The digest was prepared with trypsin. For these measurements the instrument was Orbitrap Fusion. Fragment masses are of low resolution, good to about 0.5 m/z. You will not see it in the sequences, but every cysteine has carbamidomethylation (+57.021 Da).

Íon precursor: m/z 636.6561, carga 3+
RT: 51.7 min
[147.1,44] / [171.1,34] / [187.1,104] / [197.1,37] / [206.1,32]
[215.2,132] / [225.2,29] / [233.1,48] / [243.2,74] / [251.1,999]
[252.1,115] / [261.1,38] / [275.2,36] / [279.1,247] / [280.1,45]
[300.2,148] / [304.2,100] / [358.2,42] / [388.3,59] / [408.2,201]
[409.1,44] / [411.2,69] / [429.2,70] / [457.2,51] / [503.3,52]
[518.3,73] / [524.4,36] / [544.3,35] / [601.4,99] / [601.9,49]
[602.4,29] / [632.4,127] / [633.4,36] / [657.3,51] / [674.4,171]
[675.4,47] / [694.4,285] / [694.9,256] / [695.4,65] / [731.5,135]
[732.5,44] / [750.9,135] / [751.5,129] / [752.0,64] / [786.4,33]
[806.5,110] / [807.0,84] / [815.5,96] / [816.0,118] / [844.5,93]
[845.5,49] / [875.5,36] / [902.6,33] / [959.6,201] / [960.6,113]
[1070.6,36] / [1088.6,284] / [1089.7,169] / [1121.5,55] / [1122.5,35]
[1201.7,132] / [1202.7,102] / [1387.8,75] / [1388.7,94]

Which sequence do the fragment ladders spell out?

A precursor at m/z 636.6561 with charge 3+ means a neutral mass of 1906.946 Da.

For the y series, read from the C-terminus and start from water plus a proton (19.018):
y1 147.1: +128.1 = K/Q
y2 275.2: +128.1 = K/Q
y3 388.3: +113.1 = L/I
y4 503.3: +115.0 = D
y5 632.4: +129.1 = E
y6 731.5: +99.1 = V
y7 844.5: +113.0 = L/I
y8 959.6: +115.1 = D
y9 1088.6: +129.0 = E
y10 1201.7: +113.1 = L/I
y? 1387.8: +186.1 = tentatively W, or A + D, or E + G, or S + V, order unknown
End of the y ladder to MH+: 520.2 = a gap (residues unknown)

For the b series, read from the N-terminus and start from a proton (1.007):
b2 279.1: +278.1 = tentatively D + Y, or F + M, or M + M(+15.99), order unknown
b3 408.2: +129.1 = E

Given the precursor mass, the b ion at 408.2 and the y ion at 1387.8 break bonds that are 113.0 apart: L/I

Putting the steps together: [gap 278.1]EL[gap 186.1]LEDLVEDL(K/Q)(K/Q). This is not a full sequence. I and L are not distinguished.

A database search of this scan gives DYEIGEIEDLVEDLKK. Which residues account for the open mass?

DY weighs 278.090, for the gap of 278.1.
GE weighs 186.064, for the gap of 186.1.
Calculated mass 1906.941 Da; observed 1906.946 Da.

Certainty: high, 99%
Peak labels: 147.1 is y1; 251.1 is a2; 275.2 is y2; 279.1 is b2; 388.3 is y3; 408.2 is b3; 409.1 is b3 13C; 503.3 is y4; 601.4 is y10++; 632.4 is y5; 633.4 is y5 13C; 694.4 is y12++ or b12-H2O++; 731.5 is y6; 732.5 is y6 13C; 750.9 is y13++; 806.5 is y14-H2O++; 815.5 is y14++; 844.5 is y7; 845.5 is y7 13C; 959.6 is y8; 960.6 is y8 13C; 1070.6 is y9-H2O; 1088.6 is y9; 1089.7 is y9 13C; 1201.7 is y10; 1202.7 is y10 13C; 1387.8 is y12